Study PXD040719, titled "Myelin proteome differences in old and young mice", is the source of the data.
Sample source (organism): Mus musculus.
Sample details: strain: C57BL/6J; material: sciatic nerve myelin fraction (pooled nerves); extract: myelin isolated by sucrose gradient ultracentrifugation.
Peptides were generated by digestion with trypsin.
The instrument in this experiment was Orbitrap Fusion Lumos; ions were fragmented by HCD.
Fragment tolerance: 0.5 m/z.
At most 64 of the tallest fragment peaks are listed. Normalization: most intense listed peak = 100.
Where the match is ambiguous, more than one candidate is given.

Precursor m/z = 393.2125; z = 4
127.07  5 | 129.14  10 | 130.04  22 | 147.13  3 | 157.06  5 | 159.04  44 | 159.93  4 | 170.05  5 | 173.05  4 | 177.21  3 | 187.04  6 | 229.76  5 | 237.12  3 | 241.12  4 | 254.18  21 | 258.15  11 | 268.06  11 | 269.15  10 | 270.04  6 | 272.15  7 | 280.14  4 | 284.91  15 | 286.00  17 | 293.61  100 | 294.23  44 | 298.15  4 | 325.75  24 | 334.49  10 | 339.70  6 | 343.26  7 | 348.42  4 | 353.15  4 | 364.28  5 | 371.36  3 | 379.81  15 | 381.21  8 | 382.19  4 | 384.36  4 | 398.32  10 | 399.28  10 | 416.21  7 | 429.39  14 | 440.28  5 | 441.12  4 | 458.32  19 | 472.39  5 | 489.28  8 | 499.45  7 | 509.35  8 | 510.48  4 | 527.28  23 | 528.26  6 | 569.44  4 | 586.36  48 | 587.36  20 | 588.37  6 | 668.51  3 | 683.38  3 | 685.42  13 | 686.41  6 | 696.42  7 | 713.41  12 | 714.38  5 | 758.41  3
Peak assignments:
  147.13 y1 +K
  489.28 y3 +RW
  586.36 y4 +P
  293.61 y4 2+
  758.41 y6 +GD
  379.81 y6 2+
  429.39 y7 2+ +V
  399.28 b3 +ERI
  527.28 b4 +Q
  713.41 b5 +W
  129.14 y1-H2O
  130.04 y1-NH3
  683.38 y5-H2O
  268.06 b2-H2O
  381.21 b3-H2O
  509.35 b4-H2O
  258.15 a2
  685.42 a5
  159.04 imm(W)
  510.48 b4-H2O isotope
  528.26 b4 isotope
  587.36 y4 isotope
  714.38 b5 isotope
Candidates, best first:
* ERIQWVGDPRWK (confidence 99%)
Error: -0.2 ppm
Intensity explained: 55%
Bond coverage: 7 of 11
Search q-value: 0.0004
Protein: Myelin protein P0 (Mpz, P27573)
Residues the ladder does not order: E1-I3, G7-D8, R10-W11